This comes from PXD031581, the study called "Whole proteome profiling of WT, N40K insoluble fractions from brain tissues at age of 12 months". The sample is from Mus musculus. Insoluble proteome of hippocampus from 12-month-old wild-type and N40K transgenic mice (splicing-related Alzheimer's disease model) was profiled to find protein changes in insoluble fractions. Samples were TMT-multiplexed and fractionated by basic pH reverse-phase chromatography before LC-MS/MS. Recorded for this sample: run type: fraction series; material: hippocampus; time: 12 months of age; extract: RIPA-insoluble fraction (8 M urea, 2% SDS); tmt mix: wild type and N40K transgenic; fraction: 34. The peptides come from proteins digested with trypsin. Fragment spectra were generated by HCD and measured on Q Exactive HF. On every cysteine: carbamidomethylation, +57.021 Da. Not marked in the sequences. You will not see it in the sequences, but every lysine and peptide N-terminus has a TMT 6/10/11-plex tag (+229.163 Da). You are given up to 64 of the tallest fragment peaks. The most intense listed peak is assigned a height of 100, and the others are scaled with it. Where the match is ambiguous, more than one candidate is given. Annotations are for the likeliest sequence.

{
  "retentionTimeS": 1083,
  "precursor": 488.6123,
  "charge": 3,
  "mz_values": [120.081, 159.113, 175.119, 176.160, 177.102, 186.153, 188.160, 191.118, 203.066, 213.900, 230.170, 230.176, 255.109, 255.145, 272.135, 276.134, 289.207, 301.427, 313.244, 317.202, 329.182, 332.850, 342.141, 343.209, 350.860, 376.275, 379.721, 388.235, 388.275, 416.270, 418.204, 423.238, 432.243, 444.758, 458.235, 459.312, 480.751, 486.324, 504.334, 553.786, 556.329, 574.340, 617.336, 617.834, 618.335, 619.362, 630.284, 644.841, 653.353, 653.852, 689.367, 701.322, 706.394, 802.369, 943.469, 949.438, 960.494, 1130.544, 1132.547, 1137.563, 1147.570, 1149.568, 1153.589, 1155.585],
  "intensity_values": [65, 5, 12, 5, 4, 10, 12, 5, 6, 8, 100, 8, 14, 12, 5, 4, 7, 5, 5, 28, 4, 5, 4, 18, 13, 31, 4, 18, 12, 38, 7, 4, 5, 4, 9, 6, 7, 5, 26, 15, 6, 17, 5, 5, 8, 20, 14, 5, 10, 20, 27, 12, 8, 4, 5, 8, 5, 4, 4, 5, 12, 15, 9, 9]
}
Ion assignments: 376.275 = y1, 504.334 = y2, 619.362 = y3, 388.235 = y4++, 317.202 = b1, 416.270 = b2, 574.340 = b4, 689.367 = b5, 423.238 = b6++, 960.494 = b7, 480.751 = b7++, 486.324 = y2-H2O, 379.721 = y4-NH3++, 556.329 = b4-H2O, 943.469 = b7-NH3, 289.207 = a1, 388.275 = a2, 459.312 = a3, 230.170 = cleaved tag
Best hit: SVASDRDQK (firm)
Explained intensity: 46%; Bond coverage: 7 of 8; Protein: XK-related protein 4 (Xkr4, Q5GH67)